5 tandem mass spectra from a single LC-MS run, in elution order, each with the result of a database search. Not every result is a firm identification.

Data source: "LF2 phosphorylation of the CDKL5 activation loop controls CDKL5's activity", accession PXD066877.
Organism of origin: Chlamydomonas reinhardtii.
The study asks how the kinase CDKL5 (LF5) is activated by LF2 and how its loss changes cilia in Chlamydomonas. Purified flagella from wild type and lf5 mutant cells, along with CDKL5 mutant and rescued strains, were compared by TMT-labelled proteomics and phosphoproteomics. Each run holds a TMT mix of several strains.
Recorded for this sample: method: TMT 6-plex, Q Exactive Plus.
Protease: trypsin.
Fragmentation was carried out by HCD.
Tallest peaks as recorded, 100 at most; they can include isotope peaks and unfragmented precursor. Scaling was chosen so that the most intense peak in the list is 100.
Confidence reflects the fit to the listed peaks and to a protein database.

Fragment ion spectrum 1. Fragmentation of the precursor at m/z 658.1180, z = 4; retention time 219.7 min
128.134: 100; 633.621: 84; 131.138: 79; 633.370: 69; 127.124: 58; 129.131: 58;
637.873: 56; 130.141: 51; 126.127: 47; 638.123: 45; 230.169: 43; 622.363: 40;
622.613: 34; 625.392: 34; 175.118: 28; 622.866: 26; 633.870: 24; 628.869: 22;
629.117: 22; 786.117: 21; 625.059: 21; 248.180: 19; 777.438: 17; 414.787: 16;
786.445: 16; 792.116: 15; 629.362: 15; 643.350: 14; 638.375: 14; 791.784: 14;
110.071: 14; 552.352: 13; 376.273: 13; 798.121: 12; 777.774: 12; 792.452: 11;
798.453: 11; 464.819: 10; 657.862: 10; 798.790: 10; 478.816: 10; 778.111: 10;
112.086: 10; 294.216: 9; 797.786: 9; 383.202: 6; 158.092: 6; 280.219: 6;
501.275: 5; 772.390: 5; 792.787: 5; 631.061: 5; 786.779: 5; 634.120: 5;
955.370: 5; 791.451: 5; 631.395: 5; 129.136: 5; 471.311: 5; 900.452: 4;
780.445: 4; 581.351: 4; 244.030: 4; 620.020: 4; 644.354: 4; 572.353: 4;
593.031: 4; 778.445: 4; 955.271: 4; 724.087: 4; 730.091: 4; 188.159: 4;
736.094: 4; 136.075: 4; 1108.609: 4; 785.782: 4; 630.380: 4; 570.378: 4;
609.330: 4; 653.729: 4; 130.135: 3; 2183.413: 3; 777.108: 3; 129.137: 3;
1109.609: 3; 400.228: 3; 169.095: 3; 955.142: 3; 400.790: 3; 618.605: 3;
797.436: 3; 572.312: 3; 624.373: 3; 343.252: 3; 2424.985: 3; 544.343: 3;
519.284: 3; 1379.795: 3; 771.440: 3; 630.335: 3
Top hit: (+229.16)-K(+229.16)LQQFTS(+79.97)K(+229.16)QEAATGPAR picked at isotope +1
Est. probability: 75%
Alternatives: (+229.16)-K(+229.16)LQQFT(+79.97)SK(+229.16)QEAATGPAR picked at isotope +1 (confidence 25%)
Peak identities for the first candidate: Imm-R-NH3 (112.086); reporter ion (126.127); reporter ion (127.124); reporter ion (128.134); reporter ion (129.131); reporter ion (129.136); reporter ion (129.137); reporter ion (130.135); reporter ion (130.141); reporter ion (131.138); y1-NH3 (158.092); y1 (175.118); cleaved tag (230.169); b1^2 (294.216); y4-NH3 (383.202); y4 (400.228); b3^2 (414.787); b4^2 (478.816); y5 (501.275); b5^2 (552.352); y6 (572.312); y10^2 (629.362); parent-H3PO4^4 (633.370); parent-H3PO4^4 iso1 (633.621); parent-H3PO4^4 iso2 (633.870); parent-H3PO4^4 iso3 (634.120); y7 (643.350); y7 iso1 (644.354); parent^4 (657.862); y8 (772.390); y9 (900.452)

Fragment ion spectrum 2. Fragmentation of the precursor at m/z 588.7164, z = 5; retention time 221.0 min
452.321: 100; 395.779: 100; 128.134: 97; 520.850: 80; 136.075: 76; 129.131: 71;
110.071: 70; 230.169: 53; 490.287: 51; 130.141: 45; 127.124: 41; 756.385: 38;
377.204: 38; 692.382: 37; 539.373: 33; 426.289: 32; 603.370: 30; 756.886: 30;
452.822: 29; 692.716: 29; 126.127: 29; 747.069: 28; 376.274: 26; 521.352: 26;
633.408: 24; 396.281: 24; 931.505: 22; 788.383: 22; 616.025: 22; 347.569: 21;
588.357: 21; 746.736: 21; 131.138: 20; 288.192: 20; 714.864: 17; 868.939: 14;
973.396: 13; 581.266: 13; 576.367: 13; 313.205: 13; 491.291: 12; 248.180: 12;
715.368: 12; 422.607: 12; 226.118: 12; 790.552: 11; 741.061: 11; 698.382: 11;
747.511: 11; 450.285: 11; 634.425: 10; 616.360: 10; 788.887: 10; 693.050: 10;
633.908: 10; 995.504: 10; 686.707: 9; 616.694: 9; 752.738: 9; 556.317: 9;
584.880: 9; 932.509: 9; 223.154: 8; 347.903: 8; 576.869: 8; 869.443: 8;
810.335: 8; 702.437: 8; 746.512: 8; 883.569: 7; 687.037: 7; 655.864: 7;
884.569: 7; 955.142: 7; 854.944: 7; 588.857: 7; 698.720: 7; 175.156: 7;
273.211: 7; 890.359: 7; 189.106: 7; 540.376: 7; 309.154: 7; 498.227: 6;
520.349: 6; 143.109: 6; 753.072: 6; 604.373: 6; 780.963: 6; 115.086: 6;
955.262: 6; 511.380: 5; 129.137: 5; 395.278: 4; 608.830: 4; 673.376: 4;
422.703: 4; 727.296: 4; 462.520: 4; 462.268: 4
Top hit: (+229.16)-M(+15.99)LIYGGDERPDT(+79.97)PQHIGK(+229.16)K(+229.16) picked at isotope +1
Est. probability: 99%
Source protein: Uncharacterized protein (CHLRE_08g367550v5, A0A2K3DGZ5)
Peak identities: Imm-H (110.071); reporter ion (126.127); reporter ion (127.124); reporter ion (128.134); reporter ion (129.131); reporter ion (129.137); reporter ion (130.141); reporter ion (131.138); Imm-Y (136.075); internal-PQ (226.118); cleaved tag (230.169); y5^3 (347.569); y5^3 iso1 (347.903); y1 (376.274); b1 (377.204); y3^2 (395.779); y3^2 iso1 (396.281); y7^3 (422.607); b2-CH4SO (426.289); y4^2 (452.321); y4^2 iso1 (452.822); b2 (490.287); b2 iso1 (491.291); internal-DERP (498.227); y5^2 (520.850); y5^2 iso1 (521.352); b3-CH4SO (539.373); b3-CH4SO iso1 (540.376); y6-NH3^2 (576.367); y6-NH3^2 iso1 (576.869); y6^2 (584.880); b3 (603.370); b3 iso1 (604.373); y7^2 (633.408); y7^2 iso1 (633.908); b4-CH4SO (702.437); y10-H3PO4^2 (780.963); b12-H3PO4^2 (788.383); b12-H3PO4^2 iso1 (788.887); y3 (790.552); b7-CH4SO (931.505); b7-CH4SO iso1 (932.509); b7 (995.504)

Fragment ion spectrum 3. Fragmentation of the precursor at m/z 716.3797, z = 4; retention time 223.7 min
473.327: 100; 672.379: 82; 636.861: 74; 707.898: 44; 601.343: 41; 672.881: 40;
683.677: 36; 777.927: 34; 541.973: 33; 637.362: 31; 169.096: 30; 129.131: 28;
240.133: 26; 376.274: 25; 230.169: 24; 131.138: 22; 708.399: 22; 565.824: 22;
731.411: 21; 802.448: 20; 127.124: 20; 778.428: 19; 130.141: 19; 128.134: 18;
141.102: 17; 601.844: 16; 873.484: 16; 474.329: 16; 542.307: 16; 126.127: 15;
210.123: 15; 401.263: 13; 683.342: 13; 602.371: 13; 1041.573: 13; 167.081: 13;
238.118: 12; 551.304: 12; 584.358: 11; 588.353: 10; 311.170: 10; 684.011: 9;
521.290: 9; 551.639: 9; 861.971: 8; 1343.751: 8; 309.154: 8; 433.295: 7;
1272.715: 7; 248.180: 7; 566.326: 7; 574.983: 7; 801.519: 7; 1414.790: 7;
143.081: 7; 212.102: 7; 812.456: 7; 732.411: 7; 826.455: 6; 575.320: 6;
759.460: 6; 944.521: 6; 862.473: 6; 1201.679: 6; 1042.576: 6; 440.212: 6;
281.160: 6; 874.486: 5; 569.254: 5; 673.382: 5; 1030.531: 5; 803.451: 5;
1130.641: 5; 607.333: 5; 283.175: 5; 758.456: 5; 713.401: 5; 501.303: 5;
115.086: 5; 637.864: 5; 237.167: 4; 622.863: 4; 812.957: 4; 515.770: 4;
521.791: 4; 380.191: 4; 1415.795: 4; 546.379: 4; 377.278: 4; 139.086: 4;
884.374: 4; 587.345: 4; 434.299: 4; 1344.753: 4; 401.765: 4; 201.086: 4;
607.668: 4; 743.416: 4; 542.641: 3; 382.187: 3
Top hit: (+229.16)-K(+229.16)VDAEEAAAAAS(+79.97)PAPAAAEEPK(+229.16) picked at isotope +1
Est. probability: 99%
Source protein: Thioredoxin domain-containing protein (CHLRE_02g093750v5, A0A2K3E1G0)
Peak identities: internal-AA-CO (115.086); reporter ion (126.127); reporter ion (127.124); reporter ion (128.134); reporter ion (129.131); reporter ion (130.141); reporter ion (131.138); internal-PA-CO (141.102); internal-AA (143.081); internal-PA (169.096); internal-AE (201.086); cleaved tag (230.169); y2^2 (237.167); internal-APA (240.133); internal-APAA (311.170); y1 (376.274); y1 iso1 (377.278); b3^2 (401.263); b3^2 iso1 (401.765); internal-PAAAE (440.212); y2 (473.327); y2 iso1 (474.329); b5^2 (501.303); y8^2 (521.290); y8^2 iso1 (521.791); b6^2 (565.824); b6^2 iso1 (566.326); internal-PAAAEE (569.254); y3-H2O (584.358); b7^2 (601.343); b7^2 iso1 (601.844); y3 (602.371); b8^2 (636.861); b8^2 iso1 (637.362); b8^2 iso2 (637.864); b9^2 (672.379); b9^2 iso1 (672.881); b9^2 iso2 (673.382); b10^2 (707.898); b10^2 iso1 (708.399); y4-H2O (713.401); y4 (731.411); y4 iso1 (732.411); b11^2 (743.416); b12-H3PO4^2 (777.927); b12-H3PO4^2 iso1 (778.428); b3 (801.519); y5 (802.448); y5 iso1 (803.451); b13-H3PO4^2 (826.455); b14-H3PO4^2 (861.971); b14-H3PO4^2 iso1 (862.473); y6 (873.484); y6 iso1 (874.486); y7 (944.521); b17^2 (1030.531); y8 (1041.573); y8 iso1 (1042.576); b6 (1130.641); b7 (1201.679); b8 (1272.715); b9 (1343.751); b9 iso1 (1344.753); b10 (1414.790); b10 iso1 (1415.795)

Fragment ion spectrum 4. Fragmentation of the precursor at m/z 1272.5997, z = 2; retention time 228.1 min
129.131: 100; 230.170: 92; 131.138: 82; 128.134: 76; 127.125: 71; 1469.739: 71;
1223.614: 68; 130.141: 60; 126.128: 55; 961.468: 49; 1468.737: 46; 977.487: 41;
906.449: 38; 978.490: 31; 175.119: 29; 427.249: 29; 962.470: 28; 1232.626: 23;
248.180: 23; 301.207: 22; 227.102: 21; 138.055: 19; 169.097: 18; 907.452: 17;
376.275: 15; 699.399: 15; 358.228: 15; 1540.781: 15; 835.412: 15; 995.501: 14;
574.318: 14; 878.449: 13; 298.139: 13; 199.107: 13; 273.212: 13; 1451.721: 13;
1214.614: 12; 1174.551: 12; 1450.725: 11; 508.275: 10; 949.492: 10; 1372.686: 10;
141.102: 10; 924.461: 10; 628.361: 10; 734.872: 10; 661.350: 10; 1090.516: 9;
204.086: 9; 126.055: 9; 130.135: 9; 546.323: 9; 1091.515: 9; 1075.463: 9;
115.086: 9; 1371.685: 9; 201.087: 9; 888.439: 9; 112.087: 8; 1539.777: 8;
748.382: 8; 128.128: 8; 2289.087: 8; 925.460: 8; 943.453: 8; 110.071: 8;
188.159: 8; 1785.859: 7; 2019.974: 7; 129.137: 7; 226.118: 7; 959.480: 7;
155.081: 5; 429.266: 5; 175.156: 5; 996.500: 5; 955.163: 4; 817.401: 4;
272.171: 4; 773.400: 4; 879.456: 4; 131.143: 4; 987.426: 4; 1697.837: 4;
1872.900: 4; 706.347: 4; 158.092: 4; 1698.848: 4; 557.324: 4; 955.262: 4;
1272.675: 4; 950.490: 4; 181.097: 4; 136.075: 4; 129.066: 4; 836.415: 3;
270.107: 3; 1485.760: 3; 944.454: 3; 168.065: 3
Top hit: (+229.16)-AGS(+79.97)FSSSAAPPALEPSASAGTGASR picked at isotope +1
Est. probability: 40%
Alternatives: (+229.16)-AGSFS(+79.97)SSAAPPALEPSASAGTGASR picked at isotope +1 (confidence 30%); (+229.16)-AGSFSS(+79.97)SAAPPALEPSASAGTGASR picked at isotope +1 (confidence 25%); (+229.16)-AGSFSSS(+79.97)AAPPALEPSASAGTGASR picked at isotope +1 (confidence 5%)
Source protein: Uncharacterized protein (CHLRE_06g308650v5, A0A2K3DRI4)
Peak identities for the first candidate: Imm-R-NH3 (112.087); reporter ion (126.128); reporter ion (127.125); reporter ion (128.128); reporter ion (128.134); reporter ion (129.131); reporter ion (129.137); reporter ion (130.135); reporter ion (130.141); reporter ion (131.138); reporter ion (131.143); y1-NH3 (158.092); y1 (175.119); cleaved tag (230.170); a1 (273.212); b1 (301.207); b2 (358.228); b3-H3PO4 (427.249); internal-PPALE (508.275); b4-H3PO4 (574.318); b5-H3PO4 (661.350); y8 (706.347); y16^2 (734.872); b6-H3PO4 (748.382); b7-H3PO4 (835.412); b7-H3PO4 iso1 (836.415); b8-H3PO4 (906.449); b8-H3PO4 iso1 (907.452); y11-H2O (943.453); y11-H2O iso1 (944.454); y11 (961.468); y11 iso1 (962.470); b9-H3PO4 (977.487); b9-H3PO4 iso1 (978.490); b9 (1075.463); y12 (1090.516); y12 iso1 (1091.515); y15 (1371.685); y15 iso1 (1372.686); y16-H2O (1450.725); y16-NH3 (1451.721); y16 (1468.737); y16 iso1 (1469.739); y17 (1539.777); y17 iso1 (1540.781); y19 (1697.837); y19 iso1 (1698.848)

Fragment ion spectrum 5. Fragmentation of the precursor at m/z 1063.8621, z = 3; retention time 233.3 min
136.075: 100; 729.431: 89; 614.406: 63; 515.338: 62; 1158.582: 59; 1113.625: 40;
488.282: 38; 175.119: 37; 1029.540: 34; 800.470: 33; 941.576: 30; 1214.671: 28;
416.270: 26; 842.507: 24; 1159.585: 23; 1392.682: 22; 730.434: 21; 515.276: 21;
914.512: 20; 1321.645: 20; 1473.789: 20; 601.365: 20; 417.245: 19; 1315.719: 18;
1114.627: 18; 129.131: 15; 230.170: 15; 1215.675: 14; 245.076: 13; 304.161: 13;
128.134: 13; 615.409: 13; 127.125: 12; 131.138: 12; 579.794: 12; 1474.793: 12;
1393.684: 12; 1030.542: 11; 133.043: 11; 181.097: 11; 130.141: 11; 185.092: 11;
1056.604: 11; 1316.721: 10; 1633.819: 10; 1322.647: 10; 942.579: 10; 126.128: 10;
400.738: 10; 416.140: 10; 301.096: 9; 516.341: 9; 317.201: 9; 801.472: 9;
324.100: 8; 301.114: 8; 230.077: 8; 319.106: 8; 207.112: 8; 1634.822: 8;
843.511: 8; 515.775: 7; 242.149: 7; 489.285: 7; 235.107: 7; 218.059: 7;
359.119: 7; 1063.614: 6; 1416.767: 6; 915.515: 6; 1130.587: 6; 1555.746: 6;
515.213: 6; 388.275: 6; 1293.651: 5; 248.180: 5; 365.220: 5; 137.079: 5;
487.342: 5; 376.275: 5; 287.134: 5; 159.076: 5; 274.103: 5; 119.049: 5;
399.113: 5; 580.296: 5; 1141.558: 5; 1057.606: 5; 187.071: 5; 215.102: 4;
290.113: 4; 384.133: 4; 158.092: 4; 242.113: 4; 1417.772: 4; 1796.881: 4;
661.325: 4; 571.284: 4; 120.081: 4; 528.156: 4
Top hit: (+229.16)-SVVVDANDEYAYC(+57.02)GTTTGDVLQIALER picked at isotope +1
Est. probability: 99%
Peak identities: reporter ion (126.128); reporter ion (127.125); reporter ion (128.134); reporter ion (129.131); reporter ion (130.141); reporter ion (131.138); Imm-C(cam) (133.043); Imm-Y (136.075); Imm-Y iso1 (137.079); y1-NH3 (158.092); internal-GT (159.076); y1 (175.119); internal-DA (187.071); internal-YA-CO (207.112); internal-VD (215.102); internal-C(+57.02)G (218.059); internal-ND (230.077); cleaved tag (230.170); internal-YA (235.107); internal-LQ (242.149); internal-DE (245.076); internal-TGD (274.103); y2-NH3 (287.134); internal-C(+57.02)GT-H2O (301.096); internal-DAN (301.114); y2 (304.161); b1 (317.201); internal-C(+57.02)GT (319.106); internal-YC(+57.02) (324.100); internal-NDE (359.119); y6^2 (365.220); a2 (388.275); internal-DAND (416.140); b2 (416.270); y3 (417.245); a3 (487.342); y4 (488.282); y4 iso1 (489.285); b3 (515.338); b3 iso1 (516.341); y5 (601.365); b4 (614.406); b4 iso1 (615.409); b5 (729.431); b5 iso1 (730.434); b6 (800.470); b6 iso1 (801.472); y7 (842.507); y7 iso1 (843.511); b7 (914.512); b7 iso1 (915.515); y8 (941.576); y8 iso1 (942.579); b8 (1029.540); b8 iso1 (1030.542); y9 (1056.604); y9 iso1 (1057.606); y10 (1113.625); y10 iso1 (1114.627); a9 (1130.587); b9-NH3 (1141.558); b9 (1158.582); b9 iso1 (1159.585); y11 (1214.671); y11 iso1 (1215.675); a10 (1293.651); y12 (1315.719); y12 iso1 (1316.721); b10 (1321.645); b10 iso1 (1322.647); b11 (1392.682); b11 iso1 (1393.684); y13 (1416.767); y13 iso1 (1417.772); y14 (1473.789); y14 iso1 (1474.793); b12 (1555.746); y15 (1633.819); y15 iso1 (1634.822); y16 (1796.881)